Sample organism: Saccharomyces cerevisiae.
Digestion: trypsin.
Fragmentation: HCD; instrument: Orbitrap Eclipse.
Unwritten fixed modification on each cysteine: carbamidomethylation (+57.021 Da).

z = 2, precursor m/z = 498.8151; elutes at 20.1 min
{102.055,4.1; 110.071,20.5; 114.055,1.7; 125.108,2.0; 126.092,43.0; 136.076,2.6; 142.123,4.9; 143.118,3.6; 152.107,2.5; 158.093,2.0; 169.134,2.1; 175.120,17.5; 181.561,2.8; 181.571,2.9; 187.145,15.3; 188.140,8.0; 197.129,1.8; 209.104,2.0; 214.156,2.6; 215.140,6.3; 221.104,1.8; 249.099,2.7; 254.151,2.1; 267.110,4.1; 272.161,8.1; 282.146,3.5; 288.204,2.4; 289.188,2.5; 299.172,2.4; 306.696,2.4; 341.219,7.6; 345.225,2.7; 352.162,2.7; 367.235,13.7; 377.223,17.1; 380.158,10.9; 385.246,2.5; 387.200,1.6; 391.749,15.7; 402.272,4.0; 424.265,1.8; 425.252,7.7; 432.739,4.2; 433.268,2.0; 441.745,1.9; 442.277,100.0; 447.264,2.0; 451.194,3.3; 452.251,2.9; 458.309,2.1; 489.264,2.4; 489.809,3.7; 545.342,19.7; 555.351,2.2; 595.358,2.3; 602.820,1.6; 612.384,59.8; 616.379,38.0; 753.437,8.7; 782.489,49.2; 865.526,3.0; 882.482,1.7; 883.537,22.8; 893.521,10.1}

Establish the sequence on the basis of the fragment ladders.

Precursor neutral mass is 995.616 Da (m/z 498.8151, charge state 2+).

y-ion ladder, read starting at the C-terminus, from H2O plus a proton (19.018):
y1 175.120: +156.102 = R
y 345.225: +170.105 = a gap, perhaps A + V, or G + L/I
y 442.277: +97.052 = P
y 612.384: +170.107 = a gap, perhaps A + V, or G + L/I
y 782.489: +170.105 = a gap, perhaps A + V, or G + L/I
y 883.537: +101.048 = T
Step from the last y ion to MH+: 113.09 = L/I

b-ion ladder, read starting at the N-terminus, from a single proton (1.007):
b2 215.140: +214.133 = a gap, perhaps L/I + T
b 385.246: +170.106 = a gap, perhaps A + V, or G + L/I
b 555.351: +170.105 = a gap, perhaps A + V, or G + L/I
From the last b ion to the whole peptide (MH+, less water): 423.26 = a gap that this step does not resolve

Sequence with mass gaps: LT[170.106][170.105]P[170.105]R. Any L could be I.

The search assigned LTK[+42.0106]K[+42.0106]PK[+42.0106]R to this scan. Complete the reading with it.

170.106 = K[+42.0106] (calculated 170.106)
170.105 = K[+42.0106] (calculated 170.106)
170.105 = K[+42.0106] (calculated 170.106)
Total: 995.613 Da calculated, 995.616 Da from the precursor.

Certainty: high
Assignments:
442.277 y3
612.384 y4
782.489 y5
126.092 imm. K(ac)-NH3
883.537 y6
175.120 y1
391.749 y5 2+
187.145 a2
367.235 b3-H2O
272.161 int TK[+42.0106]
425.252 y3-NH3
341.219 int K[+42.0106]K[+42.0106]
215.140 b2
489.809 prec-H2O 2+
143.118 imm. K(ac)
865.526 y6-H2O
345.225 y2
385.246 b3
306.696 y4 2+
595.358 y4-NH3
555.351 b4
254.151 int TK[+42.0106]-H2O
158.093 y1-NH3
433.268 y6-H2O 2+
197.129 b2-H2O
424.265 y3-H2O